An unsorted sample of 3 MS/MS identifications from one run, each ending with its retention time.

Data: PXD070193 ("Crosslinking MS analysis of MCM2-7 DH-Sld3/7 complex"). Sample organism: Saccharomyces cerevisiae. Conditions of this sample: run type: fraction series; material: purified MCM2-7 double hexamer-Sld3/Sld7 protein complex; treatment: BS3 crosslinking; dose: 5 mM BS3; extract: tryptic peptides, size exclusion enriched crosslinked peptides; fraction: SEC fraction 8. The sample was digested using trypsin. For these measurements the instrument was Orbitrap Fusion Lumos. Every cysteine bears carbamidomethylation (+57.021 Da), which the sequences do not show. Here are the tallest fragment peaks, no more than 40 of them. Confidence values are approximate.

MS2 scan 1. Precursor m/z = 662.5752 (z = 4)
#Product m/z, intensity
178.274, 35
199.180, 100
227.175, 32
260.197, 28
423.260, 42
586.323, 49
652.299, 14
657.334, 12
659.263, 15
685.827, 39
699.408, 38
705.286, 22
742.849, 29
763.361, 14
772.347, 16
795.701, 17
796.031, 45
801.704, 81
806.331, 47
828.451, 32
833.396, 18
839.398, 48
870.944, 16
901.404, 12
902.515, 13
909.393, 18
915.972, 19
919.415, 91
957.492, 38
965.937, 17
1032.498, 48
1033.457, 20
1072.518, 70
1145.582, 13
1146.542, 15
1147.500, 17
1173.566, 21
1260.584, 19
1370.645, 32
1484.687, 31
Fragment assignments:
199.180: a2
227.175: b2
260.197: y2
423.260: y3
586.323: y4
685.827: y11-H2O^2
699.408: y5
742.849: y12-H2O^2
828.451: y6
957.492: y7
965.937: b16-H2O^2
1032.498: b8
1072.518: y8
1145.582: b9
1173.566: y9
1370.645: y11-H2O
1484.687: y12-H2O
Candidate sequences:
1. ILDEREEFINNTTDEELYYIK	very strong
RT: 47.5 min

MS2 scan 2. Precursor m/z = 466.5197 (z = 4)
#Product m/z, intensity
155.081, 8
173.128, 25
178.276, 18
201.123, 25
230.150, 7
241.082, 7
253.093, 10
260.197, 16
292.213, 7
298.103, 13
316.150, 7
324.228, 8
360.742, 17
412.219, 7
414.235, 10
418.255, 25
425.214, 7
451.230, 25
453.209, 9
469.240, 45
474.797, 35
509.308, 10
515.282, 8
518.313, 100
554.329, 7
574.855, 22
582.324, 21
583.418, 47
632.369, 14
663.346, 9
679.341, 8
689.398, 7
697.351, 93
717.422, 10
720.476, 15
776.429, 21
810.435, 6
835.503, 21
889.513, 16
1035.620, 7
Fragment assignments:
173.128: int. LS-CO
201.123: int. LS
230.150: int. TK
253.093: int. DH
260.197: y2
292.213: y5^2
316.150: int. DLS
324.228: int. PLI
360.742: y6^2
412.219: b4-H2O
414.235: int. KGLD
418.255: y7^2
453.209: int. SLDH
469.240: b5-H2O
474.797: y8^2
509.308: y9-H2O^2
518.313: y9^2
574.855: y10^2
582.324: b6-H2O
583.418: y5
632.369: y11^2
697.351: b7-H2O
717.422: y13^2
720.476: y6
810.435: b8-H2O
835.503: y7
1035.620: y9
Candidate sequences:
1. EATKGLDLSLDHPLIIK	very strong
RT: 47.3 min

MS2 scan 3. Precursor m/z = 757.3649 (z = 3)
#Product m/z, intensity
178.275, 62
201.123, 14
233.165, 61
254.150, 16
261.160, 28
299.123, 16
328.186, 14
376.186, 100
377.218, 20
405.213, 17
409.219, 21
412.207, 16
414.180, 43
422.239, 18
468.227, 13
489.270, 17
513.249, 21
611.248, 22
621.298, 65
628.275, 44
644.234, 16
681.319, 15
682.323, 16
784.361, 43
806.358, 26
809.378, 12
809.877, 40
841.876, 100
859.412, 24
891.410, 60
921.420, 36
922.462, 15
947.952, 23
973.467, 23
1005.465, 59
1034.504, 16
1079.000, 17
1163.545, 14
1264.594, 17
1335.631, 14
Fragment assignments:
233.165: a2
261.160: b2
328.186: int. DLV
376.186: b3
409.219: y3
489.270: b4
621.298: y5
784.361: y6
806.358: y13^2
809.877: y14-CH4SO^2
841.876: y14^2
859.412: y15-CH4SO^2
891.410: y15^2
921.420: y7
947.952: y16^2
973.467: y17-CH4SO^2
1005.465: y17^2
1034.504: y8
1079.000: y18^2
1163.545: y9
1264.594: y10
1335.631: y11
Candidate sequences:
1. IFDLVAM[Oxidation]EATELHYPDYAR	very strong
RT: 101.6 min